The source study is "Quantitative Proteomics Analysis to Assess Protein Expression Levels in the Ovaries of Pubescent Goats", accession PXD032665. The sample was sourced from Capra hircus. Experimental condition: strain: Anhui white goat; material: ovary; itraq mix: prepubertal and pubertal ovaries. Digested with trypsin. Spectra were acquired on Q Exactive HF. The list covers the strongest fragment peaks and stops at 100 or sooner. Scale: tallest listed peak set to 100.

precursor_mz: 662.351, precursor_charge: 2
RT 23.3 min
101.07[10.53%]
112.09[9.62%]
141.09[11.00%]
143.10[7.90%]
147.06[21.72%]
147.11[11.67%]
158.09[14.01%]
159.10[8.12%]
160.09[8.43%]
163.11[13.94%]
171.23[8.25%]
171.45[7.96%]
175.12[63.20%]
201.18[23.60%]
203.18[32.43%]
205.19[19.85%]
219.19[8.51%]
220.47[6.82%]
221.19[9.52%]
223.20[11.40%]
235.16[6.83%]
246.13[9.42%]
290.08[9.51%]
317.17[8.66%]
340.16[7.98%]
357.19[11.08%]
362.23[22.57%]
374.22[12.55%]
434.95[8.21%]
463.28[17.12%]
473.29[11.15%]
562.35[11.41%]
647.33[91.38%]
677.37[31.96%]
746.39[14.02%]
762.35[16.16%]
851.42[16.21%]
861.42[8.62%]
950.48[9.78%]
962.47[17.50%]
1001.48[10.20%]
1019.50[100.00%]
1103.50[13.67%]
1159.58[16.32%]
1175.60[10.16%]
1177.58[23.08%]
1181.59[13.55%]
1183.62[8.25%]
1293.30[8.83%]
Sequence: [+304.2054]-GTVDC[+71.0371]VQAR
Est. probability: 0.90
Competing matches: none
Modified residues: an iTRAQ 8-plex tag on the N-terminus and propionamide on C5 | Elemental formula: C47[13C]7H94N17[15N]O18S | Share of listed intensity explained: 45% | Cleavages seen: 7 of 8 | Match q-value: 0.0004 | Measured neutral mass: 1322.687 Da | Residues whose order the peaks leave open: Q7-A8
Fragment assignments:
- 647.33: y5
- 175.12: y1
- 677.37: b4
- 362.23: b1
- 962.47: y8
- 463.28: b2
- 851.42: b5
- 762.35: y6
- 158.09: y1-17
- 374.22: y3
- 562.35: b3
- 473.29: y4
- 357.19: y3-17
- 101.07: imm Q
- 950.48: b6
- 112.09: imm R-17
- 290.08: DC[+71.0371] internal
- 861.42: y7